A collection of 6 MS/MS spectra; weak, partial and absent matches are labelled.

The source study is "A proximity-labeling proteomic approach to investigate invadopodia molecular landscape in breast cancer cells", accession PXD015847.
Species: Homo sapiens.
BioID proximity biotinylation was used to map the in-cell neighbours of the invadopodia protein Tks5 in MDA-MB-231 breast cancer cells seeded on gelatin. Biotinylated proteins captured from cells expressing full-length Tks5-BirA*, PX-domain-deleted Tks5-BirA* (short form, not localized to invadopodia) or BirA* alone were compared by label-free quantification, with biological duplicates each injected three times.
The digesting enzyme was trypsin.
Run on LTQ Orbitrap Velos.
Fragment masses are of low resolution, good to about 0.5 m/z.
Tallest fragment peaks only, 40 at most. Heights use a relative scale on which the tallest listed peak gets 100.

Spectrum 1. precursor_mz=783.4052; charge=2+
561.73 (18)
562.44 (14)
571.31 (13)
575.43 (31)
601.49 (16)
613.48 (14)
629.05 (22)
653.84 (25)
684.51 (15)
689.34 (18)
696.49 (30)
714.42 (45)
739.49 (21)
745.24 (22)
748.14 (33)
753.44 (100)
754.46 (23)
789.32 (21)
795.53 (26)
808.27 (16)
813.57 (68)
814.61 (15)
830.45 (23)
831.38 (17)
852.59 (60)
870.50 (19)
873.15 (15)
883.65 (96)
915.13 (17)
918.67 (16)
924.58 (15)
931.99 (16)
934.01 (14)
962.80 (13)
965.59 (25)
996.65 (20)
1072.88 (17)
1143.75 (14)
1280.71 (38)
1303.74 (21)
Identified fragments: 753.44 is y(7), 852.59 is y(8) +V, 965.59 is y(9) +L, 1280.71 is y(12) +PAF, 601.49 is b(6), 714.42 is b(7) +L, 813.57 is b(8) +V, 1303.74 is b(13), 696.49 is b(7)-H2O, 795.53 is b(8)-H2O, 754.46 is y(7) iso1, 814.61 is b(8) iso1
Possible sequences: {"ALTPAFLVC[+57.0215]VGSSPF": 0.90}

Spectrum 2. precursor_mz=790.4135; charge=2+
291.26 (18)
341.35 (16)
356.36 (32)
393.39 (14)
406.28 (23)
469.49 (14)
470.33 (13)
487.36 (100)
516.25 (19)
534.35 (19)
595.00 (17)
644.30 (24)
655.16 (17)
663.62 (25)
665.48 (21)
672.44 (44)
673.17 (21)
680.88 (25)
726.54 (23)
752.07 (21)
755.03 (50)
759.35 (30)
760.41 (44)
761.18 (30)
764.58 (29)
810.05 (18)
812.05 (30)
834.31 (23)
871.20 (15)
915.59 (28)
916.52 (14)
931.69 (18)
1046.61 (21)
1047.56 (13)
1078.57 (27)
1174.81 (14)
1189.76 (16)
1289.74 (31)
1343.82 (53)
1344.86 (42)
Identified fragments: 406.28 is y(3) +C[+57.0215]VK, 534.35 is y(4) +Q, 487.36 is b(4), 1046.61 is b(8), 1174.81 is b(9) +Q, 516.25 is y(4)-H2O, 595.00 is y(9)-H2O²⁺, 356.36 is b(3)-H2O, 469.49 is b(4)-H2O, 915.59 is b(7)-H2O, 916.52 is b(7)-H2O iso1, 1047.56 is b(8) iso1
Possible sequences: {"YPILPE[+57.0215]YLQC[+57.0215]VK": 0.40}

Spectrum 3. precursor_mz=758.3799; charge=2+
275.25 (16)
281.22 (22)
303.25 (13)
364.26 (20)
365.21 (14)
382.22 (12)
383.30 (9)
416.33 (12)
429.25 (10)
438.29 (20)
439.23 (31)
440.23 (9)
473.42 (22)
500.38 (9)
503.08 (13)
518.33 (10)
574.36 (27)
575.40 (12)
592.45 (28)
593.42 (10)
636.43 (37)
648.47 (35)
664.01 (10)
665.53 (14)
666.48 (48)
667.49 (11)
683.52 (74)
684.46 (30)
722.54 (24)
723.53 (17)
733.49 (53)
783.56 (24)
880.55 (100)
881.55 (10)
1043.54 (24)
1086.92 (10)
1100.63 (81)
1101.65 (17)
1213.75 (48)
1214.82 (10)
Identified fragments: 733.49 is y(6), 880.55 is y(7) +F, 1043.54 is y(8) +Y, 1100.63 is y(9) +G, 1213.75 is y(10) +L, 664.01 is y(11)²⁺ +L, 303.25 is b(2) +[+42.0106]-FL, 416.33 is b(3) +L, 473.42 is b(4) +G, 783.56 is b(6) +YF, 275.25 is a(2), 636.43 is y(5) or b(5), 881.55 is y(7) iso1, 1101.65 is y(9) iso1, 1214.82 is y(10) iso1
Possible sequences: {"[+42.0106]-FLLGYFPWDSTK": 0.85}

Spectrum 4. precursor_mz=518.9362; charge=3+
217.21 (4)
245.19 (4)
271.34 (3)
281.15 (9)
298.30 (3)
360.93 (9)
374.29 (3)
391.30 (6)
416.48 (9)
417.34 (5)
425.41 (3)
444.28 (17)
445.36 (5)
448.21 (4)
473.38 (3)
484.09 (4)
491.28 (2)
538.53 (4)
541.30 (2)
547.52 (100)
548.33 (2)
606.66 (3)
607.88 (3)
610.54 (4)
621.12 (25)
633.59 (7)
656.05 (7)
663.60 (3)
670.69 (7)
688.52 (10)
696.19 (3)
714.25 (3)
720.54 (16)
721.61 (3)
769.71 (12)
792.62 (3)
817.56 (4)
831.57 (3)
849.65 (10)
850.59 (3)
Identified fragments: 391.30 is y(3) +PFK, 633.59 is y(5) +GK[+57.0215], 720.54 is y(6) +S, 360.93 is y(6)²⁺, 849.65 is y(7) +E, 425.41 is y(7)²⁺, 547.52 is y(9)²⁺ +PF, 621.12 is y(10)²⁺ +F, 670.69 is y(11)²⁺ +V, 714.25 is y(12)²⁺ +S, 416.48 is y(7)-H2O²⁺, 298.30 is b(3)-NH3, 444.28 is b(4)-H2O, 688.52 is b(6)-H2O, 817.56 is b(7)-H2O, 721.61 is y(6) iso1, 850.59 is y(7) iso1
Possible sequences: {"QSVFPFESGK[+57.0215]PFK": 0.65}

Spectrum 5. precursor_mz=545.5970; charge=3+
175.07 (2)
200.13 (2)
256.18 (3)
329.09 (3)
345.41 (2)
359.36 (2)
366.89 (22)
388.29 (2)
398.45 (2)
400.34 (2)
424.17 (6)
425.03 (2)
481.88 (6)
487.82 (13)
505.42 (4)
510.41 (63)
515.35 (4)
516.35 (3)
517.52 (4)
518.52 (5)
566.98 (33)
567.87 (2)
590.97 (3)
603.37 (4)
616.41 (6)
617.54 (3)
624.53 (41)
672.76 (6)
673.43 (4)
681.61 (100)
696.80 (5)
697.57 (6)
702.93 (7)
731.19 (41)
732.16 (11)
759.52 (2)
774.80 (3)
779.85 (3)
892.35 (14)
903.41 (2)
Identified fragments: 696.80 is y(12)²⁺, 517.52 is b(5), 673.43 is b(6) +R, 731.19 is b(13)²⁺, 487.82 is b(13)³⁺, 345.41 is a(3)
Possible sequences: {"SREGSRTDDEVVQ[+0.9840]R": 0.85}

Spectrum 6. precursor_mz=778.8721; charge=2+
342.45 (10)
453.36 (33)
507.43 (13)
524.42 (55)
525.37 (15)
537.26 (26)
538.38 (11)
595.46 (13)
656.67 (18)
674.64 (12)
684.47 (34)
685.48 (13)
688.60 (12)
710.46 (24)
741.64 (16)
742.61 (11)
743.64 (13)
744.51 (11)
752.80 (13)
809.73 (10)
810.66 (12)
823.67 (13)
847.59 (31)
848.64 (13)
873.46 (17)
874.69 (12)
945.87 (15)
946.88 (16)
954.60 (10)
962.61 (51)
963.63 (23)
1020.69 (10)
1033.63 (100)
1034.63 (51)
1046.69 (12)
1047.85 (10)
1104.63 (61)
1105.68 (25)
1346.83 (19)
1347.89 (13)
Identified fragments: 537.26 is y(5), 684.47 is y(6) +F, 847.59 is y(7) +Y, 962.61 is y(8) +D, 1033.63 is y(9) +A, 1104.63 is y(10) +A, 1346.83 is y(12) +NQ, 453.36 is b(4), 524.42 is b(5) +A, 595.46 is b(6) +A, 710.46 is b(7) +D, 873.46 is b(8) +Y, 1020.69 is b(9) +F, 507.43 is b(5)-NH3, 525.37 is b(5) iso1, 538.38 is y(5) iso1, 685.48 is y(6) iso1, 848.64 is y(7) iso1, 963.63 is y(8) iso1, 1034.63 is y(9) iso1, 1105.68 is y(10) iso1, 1347.89 is y(12) iso1
Possible sequences: {"[+26.0157]-LANQAADYFGDAFK": 0.85}